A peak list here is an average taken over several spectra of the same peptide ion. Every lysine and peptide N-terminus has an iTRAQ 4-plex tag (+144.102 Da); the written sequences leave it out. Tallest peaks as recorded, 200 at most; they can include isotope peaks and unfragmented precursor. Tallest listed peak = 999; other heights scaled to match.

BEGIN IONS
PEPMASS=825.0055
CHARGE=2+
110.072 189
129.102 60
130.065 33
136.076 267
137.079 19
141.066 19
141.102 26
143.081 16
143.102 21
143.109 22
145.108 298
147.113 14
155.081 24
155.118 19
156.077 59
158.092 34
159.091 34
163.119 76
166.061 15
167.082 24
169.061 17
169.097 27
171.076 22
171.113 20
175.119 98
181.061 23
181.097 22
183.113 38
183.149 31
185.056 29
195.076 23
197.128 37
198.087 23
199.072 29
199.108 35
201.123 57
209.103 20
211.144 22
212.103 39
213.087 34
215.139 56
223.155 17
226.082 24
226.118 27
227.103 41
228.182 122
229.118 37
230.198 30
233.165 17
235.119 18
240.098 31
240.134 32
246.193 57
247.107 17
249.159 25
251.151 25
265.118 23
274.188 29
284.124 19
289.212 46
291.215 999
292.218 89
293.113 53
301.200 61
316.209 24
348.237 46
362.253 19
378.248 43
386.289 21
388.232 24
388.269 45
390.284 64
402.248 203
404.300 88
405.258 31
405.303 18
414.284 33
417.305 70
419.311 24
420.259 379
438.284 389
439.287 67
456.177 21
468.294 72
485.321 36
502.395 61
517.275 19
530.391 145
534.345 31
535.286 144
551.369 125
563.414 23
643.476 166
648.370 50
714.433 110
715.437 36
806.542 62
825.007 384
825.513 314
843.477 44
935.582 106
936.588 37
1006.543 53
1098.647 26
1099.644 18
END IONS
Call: KLIYEYLFK
Probability: 0.99
Modifications: only the fixed ones; Chemical formula: C74[13C]9H129N14[15N]3O17; Monoisotopic mass: 1647.9965 Da; Backbone bonds with an ion: 8 of 8
Peaks accounted for: Imm-Y at 136.076 | Imm-Y isotope at 137.079 | whole tag at 145.108 | internal YE-CO at 265.118 | y1-NH3+ at 274.188 | y1+ at 291.215 | y1+ isotope at 292.218 | internal YE at 293.113 | b1+ at 417.305 | y2+ at 438.284 | y2+ isotope at 439.287 | internal YEY at 456.177 | b5++ at 468.294 | a2+ at 502.395 | b2+ at 530.391 | y3-NH3+ at 534.345 | y3+ at 551.369 | b3+ at 643.476 | y4+ at 714.433 | y4+ isotope at 715.437 | b4+ at 806.542 | precursor++ at 825.007 | precursor++ isotope at 825.513 | y5+ at 843.477 | b5+ at 935.582 | b5+ isotope at 936.588 | y6+ at 1006.543 | b6+ at 1098.647 | b6+ isotope at 1099.644

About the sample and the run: The analysed material came from Plasmodium falciparum. Frag. method: HCD.